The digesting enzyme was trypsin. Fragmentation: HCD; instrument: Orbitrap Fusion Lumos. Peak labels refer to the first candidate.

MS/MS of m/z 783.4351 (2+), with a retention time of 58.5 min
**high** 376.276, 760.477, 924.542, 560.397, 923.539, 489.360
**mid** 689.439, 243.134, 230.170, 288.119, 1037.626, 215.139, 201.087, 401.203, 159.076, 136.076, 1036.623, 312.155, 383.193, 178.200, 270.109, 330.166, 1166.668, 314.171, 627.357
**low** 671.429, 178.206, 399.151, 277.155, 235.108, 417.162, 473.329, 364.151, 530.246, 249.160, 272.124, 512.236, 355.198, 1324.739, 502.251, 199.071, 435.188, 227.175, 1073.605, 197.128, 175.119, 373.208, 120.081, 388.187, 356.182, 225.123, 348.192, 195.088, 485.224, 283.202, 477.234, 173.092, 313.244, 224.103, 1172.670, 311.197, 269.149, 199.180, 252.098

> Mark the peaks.
- 136.08: imm Y
- 159.08: internal SA
- 173.09: internal AE-CO
- 201.09: internal AE
- 215.14: a2
- 225.12: b2-H2O
- 230.17: tag ion
- 235.11: internal YA
- 243.13: b2
- 249.16: internal LY-CO
- 270.11: internal ESA-H2O
- 272.12: internal AEA
- 277.16: internal LY
- 288.12: internal ESA
- 312.16: b3-H2O
- 314.17: internal AEL
- 330.17: b3
- 348.19: internal LYA
- 364.15: internal YAE
- 373.21: a4
- 376.28: y1
- 383.19: b4-H2O
- 401.20: b4
- 417.16: internal ESAE
- 435.19: internal YAEA
- 477.23: internal AELY
- 489.36: y2
- 502.25: a5
- 512.24: b5-H2O
- 530.25: b5
- 560.40: y3
- 671.43: y4-H2O
- 689.44: y4
- 760.48: y5
- 923.54: y6
- 1036.62: y7

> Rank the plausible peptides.
1. LESAELYAEAIK[+229.1629] (confident, 99%)

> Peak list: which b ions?
b2, b3, b4 and b5.

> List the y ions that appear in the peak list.
y1, y2, y3, y4, y5, y6 and y7.

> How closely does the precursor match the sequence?
The theoretical m/z is 783.4348, which gives an error of +0.3 ppm.

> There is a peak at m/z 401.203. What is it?
Peak m/z 401.203 -> b4: the first 4 residues (LESA), charge 1+.